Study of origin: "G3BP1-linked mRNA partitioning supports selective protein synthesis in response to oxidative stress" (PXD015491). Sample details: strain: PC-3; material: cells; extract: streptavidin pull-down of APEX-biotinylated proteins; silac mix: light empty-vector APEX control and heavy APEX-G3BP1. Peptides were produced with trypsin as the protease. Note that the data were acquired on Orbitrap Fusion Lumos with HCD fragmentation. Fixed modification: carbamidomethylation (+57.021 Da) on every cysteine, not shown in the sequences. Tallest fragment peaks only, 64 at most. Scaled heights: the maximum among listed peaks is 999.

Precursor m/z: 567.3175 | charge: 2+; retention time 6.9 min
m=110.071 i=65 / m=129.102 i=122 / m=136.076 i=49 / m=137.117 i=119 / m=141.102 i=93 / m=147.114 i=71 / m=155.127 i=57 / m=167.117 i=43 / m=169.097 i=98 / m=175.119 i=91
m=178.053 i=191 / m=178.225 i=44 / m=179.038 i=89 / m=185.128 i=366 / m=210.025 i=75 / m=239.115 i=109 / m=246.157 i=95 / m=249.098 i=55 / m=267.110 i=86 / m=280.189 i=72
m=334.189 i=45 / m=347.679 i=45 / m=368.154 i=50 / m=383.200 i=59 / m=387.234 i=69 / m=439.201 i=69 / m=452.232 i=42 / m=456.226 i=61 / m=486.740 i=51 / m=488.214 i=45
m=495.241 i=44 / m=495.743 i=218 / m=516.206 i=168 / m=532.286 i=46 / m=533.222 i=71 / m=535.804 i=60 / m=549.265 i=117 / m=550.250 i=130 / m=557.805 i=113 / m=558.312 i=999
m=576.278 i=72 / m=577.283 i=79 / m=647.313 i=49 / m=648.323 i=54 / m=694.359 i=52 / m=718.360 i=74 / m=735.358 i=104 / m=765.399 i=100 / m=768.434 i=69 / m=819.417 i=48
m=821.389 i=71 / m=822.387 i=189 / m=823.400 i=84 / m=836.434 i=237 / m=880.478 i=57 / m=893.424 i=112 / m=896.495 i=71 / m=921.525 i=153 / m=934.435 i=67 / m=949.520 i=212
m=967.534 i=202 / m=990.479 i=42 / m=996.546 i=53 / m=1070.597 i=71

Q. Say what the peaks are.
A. 185.128 [y1 +R[Label:13C(6)15N(4)]], 768.434 [y7], 896.495 [y8 +Q], 967.534 [y9 +A], 694.359 [b6], 347.679 [b6 2+], 765.399 [b7 +A], 383.200 [b7 2+], 836.434 [b8 +A], 949.520 [b9 +L], 167.117 [y1-H2O], 549.265 [b5-NH3], 819.417 [b8-NH3], 921.525 [a9], 558.312 [parent-H2O 2+]

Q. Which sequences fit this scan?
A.
- R[Label:13C(6)15N(4)]AQAEQAALR[Label:13C(6)15N(4)] [almost certain]

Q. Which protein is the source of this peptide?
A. Plectin (PLEC, Q15149), residues 2286 to 2295.

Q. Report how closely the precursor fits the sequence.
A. -1.0 ppm, based on a calculated m/z of 567.3181.

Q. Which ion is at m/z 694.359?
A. The peak at m/z 694.359 comes from b6, that is, the first 6 residues (RAQAEQ), charge 1+.